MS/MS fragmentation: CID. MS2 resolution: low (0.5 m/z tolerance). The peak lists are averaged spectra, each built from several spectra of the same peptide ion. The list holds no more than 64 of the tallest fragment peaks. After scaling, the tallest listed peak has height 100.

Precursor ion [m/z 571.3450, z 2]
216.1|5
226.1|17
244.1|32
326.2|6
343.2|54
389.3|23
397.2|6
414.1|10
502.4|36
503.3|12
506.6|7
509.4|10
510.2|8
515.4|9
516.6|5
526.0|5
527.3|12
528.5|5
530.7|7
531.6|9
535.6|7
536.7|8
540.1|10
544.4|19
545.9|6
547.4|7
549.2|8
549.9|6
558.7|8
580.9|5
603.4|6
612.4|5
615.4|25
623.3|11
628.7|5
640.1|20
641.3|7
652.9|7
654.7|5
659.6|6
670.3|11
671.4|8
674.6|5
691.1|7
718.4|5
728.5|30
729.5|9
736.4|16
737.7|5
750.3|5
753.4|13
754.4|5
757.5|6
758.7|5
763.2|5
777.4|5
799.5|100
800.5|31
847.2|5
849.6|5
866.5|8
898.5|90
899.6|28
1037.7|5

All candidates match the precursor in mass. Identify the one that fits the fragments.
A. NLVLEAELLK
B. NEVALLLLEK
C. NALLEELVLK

Answer B: NEVALLLLEK.

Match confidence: 0.99
Ion assignments:
- 389.3: y3
- 502.4: y4
- 615.4: y5
- 728.5: y6
- 799.5: y7
- 898.5: y8
- 244.1: b2
- 343.2: b3
- 414.1: b4
- 527.3: b5
- 753.4: b7
- 866.5: b8
- 226.1: b2-H2O
- 326.2: b3-NH3
- 397.2: b4-NH3
- 623.3: b6-NH3
- 736.4: b7-NH3
- 849.6: b8-NH3
- 216.1: a2
- 612.4: a6
- 503.3: y4+i
- 729.5: y6+i
- 754.4: b7+i
- 800.5: y7+i
- 899.6: y8+i